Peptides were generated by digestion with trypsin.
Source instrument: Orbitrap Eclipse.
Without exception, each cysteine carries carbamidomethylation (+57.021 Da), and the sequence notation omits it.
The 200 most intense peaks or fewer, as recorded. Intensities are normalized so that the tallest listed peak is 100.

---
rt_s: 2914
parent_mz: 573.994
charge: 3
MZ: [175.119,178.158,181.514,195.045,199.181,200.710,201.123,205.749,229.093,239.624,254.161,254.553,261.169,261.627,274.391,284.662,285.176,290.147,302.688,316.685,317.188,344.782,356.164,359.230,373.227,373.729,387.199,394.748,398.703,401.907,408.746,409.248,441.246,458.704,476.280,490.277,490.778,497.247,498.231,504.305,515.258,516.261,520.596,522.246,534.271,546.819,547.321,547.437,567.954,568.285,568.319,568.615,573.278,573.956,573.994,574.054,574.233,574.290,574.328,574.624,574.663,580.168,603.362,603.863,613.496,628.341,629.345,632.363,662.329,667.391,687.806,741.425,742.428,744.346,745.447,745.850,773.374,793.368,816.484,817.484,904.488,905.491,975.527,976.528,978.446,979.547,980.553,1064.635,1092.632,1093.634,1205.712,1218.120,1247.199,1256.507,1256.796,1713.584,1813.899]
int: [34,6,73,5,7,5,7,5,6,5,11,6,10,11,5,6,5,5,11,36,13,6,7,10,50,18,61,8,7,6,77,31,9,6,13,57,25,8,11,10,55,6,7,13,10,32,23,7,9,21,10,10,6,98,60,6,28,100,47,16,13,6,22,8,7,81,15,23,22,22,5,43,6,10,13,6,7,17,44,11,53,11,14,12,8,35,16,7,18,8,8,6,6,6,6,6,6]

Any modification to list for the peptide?
No modification to report.

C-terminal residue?
R = arginine.

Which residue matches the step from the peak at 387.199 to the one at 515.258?
The gap amounts to 128.059; the matching residue is glutamine (Q) at residue mass 128.059.

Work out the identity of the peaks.
175.119 [y1], 290.147 [y2], 387.199 [y3], 515.258 [y4], 628.341 [y5], 741.425 [y6], 904.488 [y7], 975.527 [y8], 254.161 [b2], 504.305 [b4], 632.363 [b5], 316.685 [b5(2+)], 745.447 [b6], 373.227 [b6(2+)], 816.484 [b7], 408.746 [b7(2+)], 979.547 [b8], 490.277 [b8(2+)], 1092.632 [b9], 546.819 [b9(2+)], 1205.712 [b10], 603.362 [b10(2+)], 667.391 [b11(2+)], 497.247 [y4-H2O], 498.231 [y4-NH3], 1064.635 [a9], 568.319 [parent-NH3(3+)], 573.994 [parent(3+)], 317.188 [b5(2+) isotope], 373.729 [b6(2+) isotope], 409.248 [b7(2+) isotope], 490.778 [b8(2+) isotope], 516.261 [y4 isotope], 547.321 [b9(2+) isotope], 603.863 [b10(2+) isotope], 629.345 [y5 isotope], 742.428 [y6 isotope], 817.484 [b7 isotope], 905.491 [y7 isotope], 976.528 [y8 isotope], 980.553 [b8 isotope], 1093.634 [b9 isotope]

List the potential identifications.
RPHLQLAYLLQPDR
Probability: 99%

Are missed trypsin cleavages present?
No missed cleavages.

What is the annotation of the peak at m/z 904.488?
Identity of m/z 904.488: y7 - the last 7 residues (YLLQPDR), charge 1+.

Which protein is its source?
Uncharacterized protein (CHLRE_14g624900v5, A8IUF4), residues 497 to 510.

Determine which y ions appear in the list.
y1, y2, y3, y4, y5, y6, y7 and y8.